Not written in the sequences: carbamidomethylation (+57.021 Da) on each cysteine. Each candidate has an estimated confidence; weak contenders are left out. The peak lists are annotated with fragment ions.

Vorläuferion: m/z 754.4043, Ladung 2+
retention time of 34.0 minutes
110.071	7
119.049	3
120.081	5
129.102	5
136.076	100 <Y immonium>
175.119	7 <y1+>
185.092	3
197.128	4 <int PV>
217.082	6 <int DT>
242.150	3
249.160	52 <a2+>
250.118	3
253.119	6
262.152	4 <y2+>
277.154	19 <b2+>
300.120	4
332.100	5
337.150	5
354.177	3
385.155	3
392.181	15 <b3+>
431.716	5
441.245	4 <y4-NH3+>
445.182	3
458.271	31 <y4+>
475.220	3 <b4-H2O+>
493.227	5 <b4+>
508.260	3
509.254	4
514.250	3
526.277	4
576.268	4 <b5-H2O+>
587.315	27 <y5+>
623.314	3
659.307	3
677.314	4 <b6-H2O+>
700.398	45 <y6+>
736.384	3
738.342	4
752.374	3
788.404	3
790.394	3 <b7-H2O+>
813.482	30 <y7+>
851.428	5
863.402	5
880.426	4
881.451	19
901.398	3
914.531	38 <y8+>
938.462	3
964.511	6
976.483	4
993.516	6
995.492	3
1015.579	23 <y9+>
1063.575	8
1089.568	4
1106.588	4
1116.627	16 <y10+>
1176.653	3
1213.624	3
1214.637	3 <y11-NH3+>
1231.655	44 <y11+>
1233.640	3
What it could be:
1) YLDTTTLIEPVSR (99%)
Mods: none
Calculated monoisotopic mass: 1506.7930 Da
Matched intensity: 73%
Bond coverage: 10 of 12
Protein match: Adapter molecule crk (CRK, P46108)
Measured neutral mass: 1506.794 Da
Residues whose order the peaks leave open: Y1-L2, P10-V11

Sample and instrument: The sample derives from Homo sapiens. Recorded for this sample: run type: fraction series; strain: Hep3B; material: cells; health: hepatocellular carcinoma; method: Q Exactive, data-dependent LC-MS/MS; fraction: fraction 7. Fragmentation = HCD.